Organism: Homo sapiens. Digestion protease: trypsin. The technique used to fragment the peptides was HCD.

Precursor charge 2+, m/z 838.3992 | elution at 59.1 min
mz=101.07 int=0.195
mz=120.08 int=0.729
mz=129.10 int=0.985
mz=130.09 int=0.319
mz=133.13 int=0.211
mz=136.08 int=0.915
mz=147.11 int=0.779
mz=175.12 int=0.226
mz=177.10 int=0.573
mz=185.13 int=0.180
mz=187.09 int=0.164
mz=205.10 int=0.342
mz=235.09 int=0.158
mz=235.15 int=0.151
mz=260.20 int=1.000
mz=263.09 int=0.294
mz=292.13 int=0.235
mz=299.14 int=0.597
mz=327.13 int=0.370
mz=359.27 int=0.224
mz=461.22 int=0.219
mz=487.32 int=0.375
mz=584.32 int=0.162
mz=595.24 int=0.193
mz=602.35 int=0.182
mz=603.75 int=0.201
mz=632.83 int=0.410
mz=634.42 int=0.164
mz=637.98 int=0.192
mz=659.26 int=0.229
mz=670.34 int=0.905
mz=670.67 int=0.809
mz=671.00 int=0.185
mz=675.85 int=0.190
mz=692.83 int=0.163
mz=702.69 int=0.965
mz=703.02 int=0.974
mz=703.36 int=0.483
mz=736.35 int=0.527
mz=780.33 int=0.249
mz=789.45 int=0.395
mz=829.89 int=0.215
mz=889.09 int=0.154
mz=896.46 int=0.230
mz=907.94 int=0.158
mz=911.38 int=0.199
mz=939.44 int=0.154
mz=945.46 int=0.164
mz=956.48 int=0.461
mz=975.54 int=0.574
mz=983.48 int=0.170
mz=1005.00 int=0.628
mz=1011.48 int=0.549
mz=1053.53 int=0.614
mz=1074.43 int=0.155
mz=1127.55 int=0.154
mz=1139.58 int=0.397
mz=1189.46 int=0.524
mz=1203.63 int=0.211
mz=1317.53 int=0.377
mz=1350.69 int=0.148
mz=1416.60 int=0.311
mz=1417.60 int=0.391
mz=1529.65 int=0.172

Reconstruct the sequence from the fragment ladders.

Precursor: m/z 838.3992; charge: 2+; neutral mass: 1674.784 Da.

y ladder, read from the C-terminal end, beginning with water plus a proton (19.018):
y1 147.11: +128.09 = K
y2 260.20: +113.09 = L/I
y3 359.27: +99.07 = V
y4 487.32: +128.05 = Q
y5 602.35: +115.03 = D
y7 896.46: +294.11 = possibly F + M(+15.99), or M + Y
y8 1011.48: +115.02 = D
y9 1139.58: +128.10 = K
MH+ minus the last y ion: 536.21 = an unresolved gap

b series, read from the N-terminus, beginning at a proton (1.007):
b2 205.10: +204.09 = possibly F + G
b3 292.13: +87.03 = S
b? 780.33: +488.20 = an unresolved gap
b? 911.38: +131.05 = M
b? 1074.43: +163.05 = Y
b? 1189.46: +115.03 = D
b? 1317.53: +128.07 = Q
b? 1416.60: +99.07 = V
What remains between the final b ion and the whole peptide (MH+, less water)? 241.18 = possibly K + L/I

b 292.13 plus y 1139.58 differs from the neutral mass plus two protons by 245.09 = possibly M + N

Together the steps give [gap 204.09]S[gap 245.09]KDMYDQVLK, with each open stretch written as its mass. L stands for leucine or isoleucine, which have the same mass.

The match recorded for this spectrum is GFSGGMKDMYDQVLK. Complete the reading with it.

GF accounts for the 204.09 gap (calc. 204.090).
GGM accounts for the 245.09 gap (calc. 245.083).
Peptide mass: 1674.775 Da (calculated).

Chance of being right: 99%
Marked peaks: 147.11 = y1, 260.20 = y2, 359.27 = y3, 487.32 = y4, 602.35 = y5, 896.46 = y7, 1011.48 = y8, 1139.58 = y9, 692.83 = y12++, 736.35 = y13++, 205.10 = b2, 292.13 = b3, 780.33 = b8, 911.38 = b9, 1074.43 = b10, 1189.46 = b11, 595.24 = b11++, 1317.53 = b12, 659.26 = b12++, 1416.60 = b13, 1529.65 = b14, 129.10 = y1-H2O, 130.09 = y1-NH3, 177.10 = a2, 829.89 = p-NH3++, 101.07 = imm(Q), 120.08 = imm(F), 136.08 = imm(Y), 1417.60 = b13 isotope